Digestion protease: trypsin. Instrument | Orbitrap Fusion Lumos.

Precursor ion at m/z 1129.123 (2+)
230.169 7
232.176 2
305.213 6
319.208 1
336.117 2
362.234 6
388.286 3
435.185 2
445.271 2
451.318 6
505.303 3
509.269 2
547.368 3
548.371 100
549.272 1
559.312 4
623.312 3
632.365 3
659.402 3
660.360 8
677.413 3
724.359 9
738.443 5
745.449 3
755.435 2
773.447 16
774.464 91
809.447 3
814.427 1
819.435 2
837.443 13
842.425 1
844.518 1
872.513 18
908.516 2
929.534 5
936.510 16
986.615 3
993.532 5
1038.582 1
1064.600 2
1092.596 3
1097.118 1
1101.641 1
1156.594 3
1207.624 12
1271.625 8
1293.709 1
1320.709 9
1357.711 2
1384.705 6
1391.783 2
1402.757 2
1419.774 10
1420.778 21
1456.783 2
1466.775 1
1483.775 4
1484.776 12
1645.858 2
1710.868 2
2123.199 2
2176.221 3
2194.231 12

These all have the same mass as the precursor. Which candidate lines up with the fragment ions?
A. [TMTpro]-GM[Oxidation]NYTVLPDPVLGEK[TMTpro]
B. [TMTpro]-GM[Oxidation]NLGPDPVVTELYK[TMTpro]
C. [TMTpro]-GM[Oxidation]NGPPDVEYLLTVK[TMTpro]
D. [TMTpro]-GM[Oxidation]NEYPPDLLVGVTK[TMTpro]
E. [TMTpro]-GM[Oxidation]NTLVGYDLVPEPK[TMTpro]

E, which is [TMTpro]-GM[Oxidation]NTLVGYDLVPEPK[TMTpro]. Totals of matched b and y ions: 4 for A, 4 for B, 4 for C, 4 for D and 17 for E.

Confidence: very high
Assigned peaks: 305.213 (whole tag); 336.117 (internal-GYD); 362.234 (b1); 435.185 (internal-VGYD); 445.271 (b2-64); 451.318 (y1); 509.269 (b2); 548.371 (y2); 559.312 (b3-64); 623.312 (b3); 659.402 (y3-18); 660.360 (b4-64); 677.413 (y3); 724.359 (b4); 773.447 (b5-64); 774.464 (y4); 809.447 (y12-17(2+)); 819.435 (b5-18); 837.443 (b5); 872.513 (b6-64); 908.516 (a6); 929.534 (b7-64); 936.510 (b6); 986.615 (y6); 993.532 (b7); 1092.596 (b8-64); 1097.118 (precursor-64(2+)); 1101.641 (y7); 1156.594 (b8); 1207.624 (b9-64); 1271.625 (b9); 1320.709 (b10-64); 1384.705 (b10); 1419.774 (b11-64); 1483.775 (b11)